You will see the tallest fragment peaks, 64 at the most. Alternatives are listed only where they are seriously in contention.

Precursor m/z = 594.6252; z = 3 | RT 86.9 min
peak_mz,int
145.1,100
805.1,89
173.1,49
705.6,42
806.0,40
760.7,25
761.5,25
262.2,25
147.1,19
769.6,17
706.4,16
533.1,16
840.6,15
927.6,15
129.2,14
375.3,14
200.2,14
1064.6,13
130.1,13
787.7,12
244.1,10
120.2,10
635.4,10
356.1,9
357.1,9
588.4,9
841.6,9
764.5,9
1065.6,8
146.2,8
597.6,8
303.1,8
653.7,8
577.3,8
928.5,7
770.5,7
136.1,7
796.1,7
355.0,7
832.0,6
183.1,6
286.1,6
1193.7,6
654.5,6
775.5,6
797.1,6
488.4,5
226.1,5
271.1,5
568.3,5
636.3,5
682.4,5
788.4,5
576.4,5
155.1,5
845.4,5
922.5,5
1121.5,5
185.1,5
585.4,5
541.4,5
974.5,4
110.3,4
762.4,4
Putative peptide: TAAQCLEHYEFLLDK at M+1
Match confidence: probable, 90%
Next best: none
Source protein: Cell division cycle 5-like protein (CDC5L, Q99459); Taxon: Homo sapiens; Measured neutral mass: 1780.854 Da (M+1 peak)
Annotated peaks: 147.1: y(1)+ | 262.2: y(2)+ | 375.3: y(3)+ | 488.4: y(4)+ | 635.4: y(5)+ | 764.5: y(6)+ | 927.6: y(7)+ | 1064.6: y(8)+ | 533.1: y(8)++ | 1193.7: y(9)+ | 705.6: y(11)++ | 769.6: y(12)++ | 805.1: y(13)++ | 840.6: y(14)++ | 173.1: b(2)+ | 244.1: b(3)+ | 588.4: b(6)+ | 129.2: y(1)-H2O+ | 155.1: b(2)-H2O+ | 226.1: b(3)-H2O+ | 145.1: a(2)+ | 760.7: b(13)++ or y(12)-H2O++ | 120.2: imm. F | 136.1: imm. Y | 636.3: y(5)+ isotope | 928.5: y(7)+ isotope | 1065.6: y(8)+ isotope

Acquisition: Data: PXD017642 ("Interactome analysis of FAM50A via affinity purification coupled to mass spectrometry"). Species of origin: Homo sapiens. Proteins were cut into peptides with trypsin. Instrument used: Orbitrap Fusion. Fragmentation used: HCD. Low-resolution MS/MS; allow 0.5 m/z on fragment masses.